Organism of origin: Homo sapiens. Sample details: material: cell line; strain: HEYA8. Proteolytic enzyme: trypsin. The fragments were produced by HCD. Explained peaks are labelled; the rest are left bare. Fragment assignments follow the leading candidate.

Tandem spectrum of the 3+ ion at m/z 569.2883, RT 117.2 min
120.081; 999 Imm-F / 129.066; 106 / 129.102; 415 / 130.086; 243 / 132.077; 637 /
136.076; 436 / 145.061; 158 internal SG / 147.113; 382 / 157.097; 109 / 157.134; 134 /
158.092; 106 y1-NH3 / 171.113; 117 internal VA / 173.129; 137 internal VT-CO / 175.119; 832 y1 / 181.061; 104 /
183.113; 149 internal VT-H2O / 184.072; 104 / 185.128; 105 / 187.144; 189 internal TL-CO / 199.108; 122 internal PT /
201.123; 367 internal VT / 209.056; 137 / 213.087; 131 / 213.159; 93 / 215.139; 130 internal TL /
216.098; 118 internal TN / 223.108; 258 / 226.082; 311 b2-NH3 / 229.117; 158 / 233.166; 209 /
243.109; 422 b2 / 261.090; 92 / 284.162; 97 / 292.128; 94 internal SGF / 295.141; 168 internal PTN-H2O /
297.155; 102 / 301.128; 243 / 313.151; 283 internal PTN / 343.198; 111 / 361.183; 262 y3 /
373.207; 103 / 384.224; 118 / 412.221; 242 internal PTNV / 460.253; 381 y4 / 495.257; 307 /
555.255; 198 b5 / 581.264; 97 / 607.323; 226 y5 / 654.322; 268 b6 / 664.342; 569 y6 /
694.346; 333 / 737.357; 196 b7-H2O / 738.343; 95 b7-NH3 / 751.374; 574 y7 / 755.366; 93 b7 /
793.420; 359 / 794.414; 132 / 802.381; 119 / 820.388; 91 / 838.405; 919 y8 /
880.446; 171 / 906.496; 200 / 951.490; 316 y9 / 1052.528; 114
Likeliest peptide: NQPTNVTLSSGFVADR
Match probability: 99%
Modifications: none | Mass error: -0.0 ppm | Bonds covered: 11 of 15 | Organism: Homo sapiens | Order not shown by the fragments: N1-Q2, P3-N5, A14-D15